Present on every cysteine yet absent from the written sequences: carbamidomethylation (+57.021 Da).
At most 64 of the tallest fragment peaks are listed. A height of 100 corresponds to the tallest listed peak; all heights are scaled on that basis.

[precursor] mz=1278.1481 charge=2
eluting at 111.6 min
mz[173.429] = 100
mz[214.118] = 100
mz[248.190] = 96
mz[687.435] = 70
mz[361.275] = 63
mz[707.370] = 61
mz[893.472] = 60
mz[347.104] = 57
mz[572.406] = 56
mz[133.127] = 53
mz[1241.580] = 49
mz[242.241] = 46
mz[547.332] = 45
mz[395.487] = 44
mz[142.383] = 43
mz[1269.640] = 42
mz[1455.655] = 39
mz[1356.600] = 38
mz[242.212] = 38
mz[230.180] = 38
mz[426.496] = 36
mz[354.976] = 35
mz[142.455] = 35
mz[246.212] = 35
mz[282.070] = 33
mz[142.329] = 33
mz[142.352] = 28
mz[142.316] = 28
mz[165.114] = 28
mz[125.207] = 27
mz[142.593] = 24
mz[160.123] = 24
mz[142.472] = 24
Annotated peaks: 133.127 is y1-H2O; 214.118 is b2; 230.180 is y2-H2O; 246.212 is internal LK(+4); 248.190 is y2; 347.104 is internal CGE; 361.275 is y3; 547.332 is y5; 572.406 is b5; 687.435 is b6; 707.370 is y6; 893.472 is y8; 1241.580 is y11; 1269.640 is parent-NH3++; 1356.600 is y12; 1455.655 is y13
Best candidate: VNLK(+4)LDQADVVDCSTSVCGELPK(+4), 99%
Mods: a SILAC label on K4 and a SILAC label on K23
Chemical formula: C106H171[2H]8N29O39S2
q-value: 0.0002
Order taken from the database: V1-N2, L3-L5, Q7-V10, C13-T15, S16-V17, G19-E20, P22-K23

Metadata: The enzyme used for digestion was trypsin. Spectra were recorded on Orbitrap Fusion using HCD fragmentation.